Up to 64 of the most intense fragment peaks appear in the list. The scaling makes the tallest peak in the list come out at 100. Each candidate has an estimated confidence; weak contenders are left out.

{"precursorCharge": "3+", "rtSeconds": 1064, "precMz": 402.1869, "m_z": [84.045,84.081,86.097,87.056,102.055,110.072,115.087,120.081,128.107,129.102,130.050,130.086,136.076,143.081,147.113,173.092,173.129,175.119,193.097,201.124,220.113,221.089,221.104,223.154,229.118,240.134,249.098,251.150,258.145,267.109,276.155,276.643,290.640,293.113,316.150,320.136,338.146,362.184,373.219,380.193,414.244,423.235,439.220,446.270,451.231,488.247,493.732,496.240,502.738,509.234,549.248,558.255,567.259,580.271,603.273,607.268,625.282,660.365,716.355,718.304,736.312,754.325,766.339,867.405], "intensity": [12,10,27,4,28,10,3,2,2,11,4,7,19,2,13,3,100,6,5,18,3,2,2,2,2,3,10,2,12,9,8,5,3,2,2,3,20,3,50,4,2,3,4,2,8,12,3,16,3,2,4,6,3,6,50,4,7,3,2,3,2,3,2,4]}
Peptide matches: {"AEHIEEGYEK": "99%"}
Modifications: none
Elemental formula: C52H77N13O20
Intensity explained: 46%
Backbone bonds with an ion: 9 of 9
Precursor neutral mass: 1203.539 Da
Residues the ladder does not order: none
Assignments: [(84.045, "E-H2O immonium"), (84.081, "K-NH3 immonium"), (86.097, "L/I immonium"), (102.055, "E immonium"), (110.072, "H immonium"), (129.102, "y1-H2O"), (130.086, "y1-NH3"), (136.076, "Y immonium"), (147.113, "y1"), (173.092, "a2"), (220.113, "y3^2"), (258.145, "y2-H2O"), (276.155, "y2"), (290.640, "b5^2"), (320.136, "b3-H2O"), (338.146, "b3"), (362.184, "EHI-H2O internal"), (380.193, "EHI internal"), (423.235, "a4"), (439.220, "y3"), (451.231, "b4"), (493.732, "y8-H2O^2"), (496.240, "y4"), (502.738, "y8^2"), (509.234, "EHIE internal"), (558.255, "y9-H2O^2"), (567.259, "y9^2"), (580.271, "b5"), (607.268, "y5-H2O"), (625.282, "y5"), (736.312, "y6-H2O"), (754.325, "y6"), (766.339, "b7"), (867.405, "y7")]

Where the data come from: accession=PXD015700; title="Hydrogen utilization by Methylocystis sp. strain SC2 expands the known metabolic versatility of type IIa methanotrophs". Sample source (organism): Methylocystis hydrogenophila. Experimental condition: strain: SC2; material: cells. Digestion of the proteins employed trypsin. The instrument used was Q Exactive.